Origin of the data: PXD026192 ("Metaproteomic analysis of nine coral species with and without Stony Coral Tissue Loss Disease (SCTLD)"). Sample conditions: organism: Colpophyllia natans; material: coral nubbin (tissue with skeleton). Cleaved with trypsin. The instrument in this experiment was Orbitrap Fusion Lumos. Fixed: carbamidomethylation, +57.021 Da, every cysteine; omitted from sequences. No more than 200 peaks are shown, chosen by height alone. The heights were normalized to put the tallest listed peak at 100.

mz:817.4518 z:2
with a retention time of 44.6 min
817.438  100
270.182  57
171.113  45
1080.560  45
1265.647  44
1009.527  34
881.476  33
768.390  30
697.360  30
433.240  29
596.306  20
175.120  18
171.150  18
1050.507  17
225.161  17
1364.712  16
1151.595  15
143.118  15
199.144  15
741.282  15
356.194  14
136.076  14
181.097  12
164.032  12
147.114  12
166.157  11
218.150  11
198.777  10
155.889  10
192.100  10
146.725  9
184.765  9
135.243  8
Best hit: AVVVNAAQLATYSQAK
Confidence in the match: very strong
Lower-ranked matches: -
PTMs: none
Calculated monoisotopic mass: 1632.8835 Da
Bond coverage: 13 of 15
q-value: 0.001
Observed mass: 1632.889 Da
Fragment ions: 270.182 is b3, 171.113 is b2, 1080.560 is y10, 1265.647 is y12, 1009.527 is y9, 881.476 is y8, 768.390 is y7, 697.360 is y6, 433.240 is y4, 596.306 is y5, 171.150 is int VV-CO, 1364.712 is y13, 1151.595 is y11, 143.118 is a2, 199.144 is int VV, 356.194 is int VNAA, 136.076 is Y immonium, 147.114 is y1, 218.150 is y2